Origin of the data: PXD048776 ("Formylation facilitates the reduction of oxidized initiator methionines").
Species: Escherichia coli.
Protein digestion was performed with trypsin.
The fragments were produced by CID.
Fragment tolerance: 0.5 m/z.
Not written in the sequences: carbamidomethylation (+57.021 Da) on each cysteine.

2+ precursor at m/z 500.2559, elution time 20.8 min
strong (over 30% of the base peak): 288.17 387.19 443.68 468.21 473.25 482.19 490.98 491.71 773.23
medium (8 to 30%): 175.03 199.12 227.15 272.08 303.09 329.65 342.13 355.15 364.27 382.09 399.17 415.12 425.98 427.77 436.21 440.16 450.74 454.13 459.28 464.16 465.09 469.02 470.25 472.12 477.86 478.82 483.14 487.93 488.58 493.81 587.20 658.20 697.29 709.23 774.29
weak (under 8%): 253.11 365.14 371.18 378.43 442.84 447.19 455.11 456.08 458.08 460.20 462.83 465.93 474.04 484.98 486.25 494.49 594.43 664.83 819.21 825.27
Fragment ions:
175.03: y1 +R
303.09: y2 +Q
440.16: y3 +H
587.20: y4 +M(+15.99)
658.20: y5 +A
329.65: y5++
773.23: y6 +D
387.19: y6++
443.68: y7++ +L
227.15: b2 +LL
342.13: b3 +D
697.29: b6 +AM(+15.99)H
825.27: b7 +Q
199.12: a2
490.98: precursor-H2O++
774.29: y6 isotope
Peptide matches:
1) LLDAM(+15.99)HQR (almost certain)
Precursor error: +0.5 ppm; Bond coverage: 7 of 7; Species: Escherichia coli; Observed mass: 998.497 Da; Order not shown by the fragments: none